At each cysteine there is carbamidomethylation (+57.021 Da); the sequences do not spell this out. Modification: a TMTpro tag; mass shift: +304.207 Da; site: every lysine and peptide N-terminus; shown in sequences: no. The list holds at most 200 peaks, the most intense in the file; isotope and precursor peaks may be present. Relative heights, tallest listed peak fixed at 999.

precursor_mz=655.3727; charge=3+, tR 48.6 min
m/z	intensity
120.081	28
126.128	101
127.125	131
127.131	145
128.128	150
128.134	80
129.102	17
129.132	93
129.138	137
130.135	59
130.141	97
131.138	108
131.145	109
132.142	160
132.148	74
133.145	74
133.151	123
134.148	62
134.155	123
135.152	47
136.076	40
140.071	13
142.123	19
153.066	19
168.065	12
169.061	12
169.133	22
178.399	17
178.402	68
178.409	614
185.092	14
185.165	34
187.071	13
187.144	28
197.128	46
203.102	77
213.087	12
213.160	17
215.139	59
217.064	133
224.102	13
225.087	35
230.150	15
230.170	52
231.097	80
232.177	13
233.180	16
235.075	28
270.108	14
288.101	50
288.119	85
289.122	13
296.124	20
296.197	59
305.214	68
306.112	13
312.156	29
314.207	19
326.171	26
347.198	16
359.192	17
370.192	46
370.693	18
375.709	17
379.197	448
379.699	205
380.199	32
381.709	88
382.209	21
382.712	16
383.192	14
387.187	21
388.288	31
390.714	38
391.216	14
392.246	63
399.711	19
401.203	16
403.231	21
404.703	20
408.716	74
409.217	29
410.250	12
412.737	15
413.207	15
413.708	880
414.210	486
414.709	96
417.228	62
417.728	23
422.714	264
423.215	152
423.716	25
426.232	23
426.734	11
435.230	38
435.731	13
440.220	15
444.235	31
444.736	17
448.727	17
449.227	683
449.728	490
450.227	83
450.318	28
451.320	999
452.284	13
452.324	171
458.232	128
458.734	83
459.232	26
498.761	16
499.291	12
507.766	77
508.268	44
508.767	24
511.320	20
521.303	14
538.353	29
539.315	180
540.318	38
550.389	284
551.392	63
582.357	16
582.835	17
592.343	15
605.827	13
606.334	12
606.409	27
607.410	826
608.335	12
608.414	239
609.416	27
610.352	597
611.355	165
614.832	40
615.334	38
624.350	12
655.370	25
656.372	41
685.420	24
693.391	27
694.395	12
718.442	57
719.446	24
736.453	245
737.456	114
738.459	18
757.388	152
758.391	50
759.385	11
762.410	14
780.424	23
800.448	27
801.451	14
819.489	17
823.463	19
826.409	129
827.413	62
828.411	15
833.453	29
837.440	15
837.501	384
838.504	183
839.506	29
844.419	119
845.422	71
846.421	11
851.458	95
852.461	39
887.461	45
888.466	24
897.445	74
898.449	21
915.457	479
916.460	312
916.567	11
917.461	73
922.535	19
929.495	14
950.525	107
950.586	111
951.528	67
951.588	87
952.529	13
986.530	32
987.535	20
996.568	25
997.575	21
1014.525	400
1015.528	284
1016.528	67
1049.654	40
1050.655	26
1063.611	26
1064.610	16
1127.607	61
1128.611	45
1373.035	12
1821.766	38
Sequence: SFAM[Oxidation]SAVITEGVK
Probability: 0.99
Close rivals: none close
Elemental formula: C75[13C]14H148N16[15N]4O26S
Calculated monoisotopic mass: 1963.0945 Da
Measured neutral mass: 1963.096 Da
Explained peaks: y1 = 451.320 | y3 = 607.410 | b3 = 610.352 | b6 = 915.457 | b7 = 1014.525 | y5 = 837.501 | b6 13C = 916.460 | b7 13C = 1015.528 | y2 = 550.389 | y4 = 736.453 | y3 13C = 608.414 | y5 13C = 838.504 | b2 = 539.315 | y1 13C = 452.324 | b3 13C = 611.355 | tag reporter = 132.142 | b4 = 757.388 | tag reporter = 128.128 | tag reporter = 127.131 | tag reporter = 129.138 | internal M[Oxidation]S-18 = 217.064 | tag reporter = 127.125 | b5-18 = 826.409 | tag reporter = 134.155 | tag reporter = 133.151 | b5 = 844.419 | y4 13C = 737.456 | y6 = 950.586 | tag reporter = 131.145 | tag reporter = 131.138 | b7-64 = 950.525 | tag reporter = 126.128 | tag reporter = 130.141 | b6-64 = 851.458 | tag reporter = 129.132 | y6 13C = 951.588 | internal TEG = 288.119 | internal TE = 231.097 | tag reporter = 128.134 | internal TE-28 = 203.102 | tag reporter = 133.145 | tag reporter = 132.148 | b6-18 = 897.445 | b6 13C2 = 917.461 | b5 13C = 845.422 | tag ion = 305.214 | b7 13C2 = 1016.528 | b7-64 13C = 951.528 | y2 13C = 551.392 | b1 = 392.246 | b5-18 13C = 827.413 | tag reporter = 134.148 | b8 = 1127.607 | internal VIT-18 = 296.197 | internal IT = 215.139 | tag reporter = 130.135 | y4-18 = 718.442 | internal AM[Oxidation]S-18 = 288.101 | b4 13C = 758.391 | tag reporter = 135.152 | internal IT-18 = 197.128 | a6 = 887.461 | b8 13C = 1128.611 | y7 = 1049.654 | b6-64 13C = 852.461 | b2 13C = 540.318 | internal VI-28 = 185.165 | a7 = 986.530 | y5 13C2 = 839.506 | internal IT-28 = 187.144 | immonium F = 120.081 | internal M[Oxidation]S = 235.075 | y3 13C2 = 609.416 | b4-64 = 693.391 | y7 13C = 1050.655 | b8-64 = 1063.611 | precursor^3 = 655.370 | a6 13C = 888.466 | y4-18 13C = 719.446 | b5-64 = 780.424 | internal TEGV = 387.187 | b6-18 13C = 898.449 | a7 13C = 987.535 | a2 = 511.320 | internal VIT = 314.207 | y4 13C2 = 738.459 | y5-18 = 819.489 | internal VI = 213.160 | internal ITEG = 401.203 | b8-64 13C = 1064.610 | a3 = 582.357 | b3-18 = 592.343 | b5-18 13C2 = 828.411 | b2-18 = 521.303 | internal TEG-18 = 270.108 | internal AM[Oxidation]S = 306.112 | internal EG = 187.071 | internal TEG 13C = 289.122 | b7-64 13C2 = 952.529 | y5-18^2 = 410.250 | b4-64 13C = 694.395 | internal TE-18 = 213.087 | internal EG-18 = 169.061 | b5 13C2 = 846.421

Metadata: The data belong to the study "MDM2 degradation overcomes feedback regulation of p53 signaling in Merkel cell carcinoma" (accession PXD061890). Derived from Homo sapiens. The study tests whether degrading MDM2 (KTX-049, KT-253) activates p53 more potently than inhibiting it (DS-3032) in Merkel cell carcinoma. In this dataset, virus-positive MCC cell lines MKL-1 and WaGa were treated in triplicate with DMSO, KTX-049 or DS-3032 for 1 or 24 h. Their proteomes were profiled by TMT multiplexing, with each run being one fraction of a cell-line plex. The sample was digested using trypsin. Mass spectrometer: Orbitrap Fusion Lumos. Fragmentation method: HCD.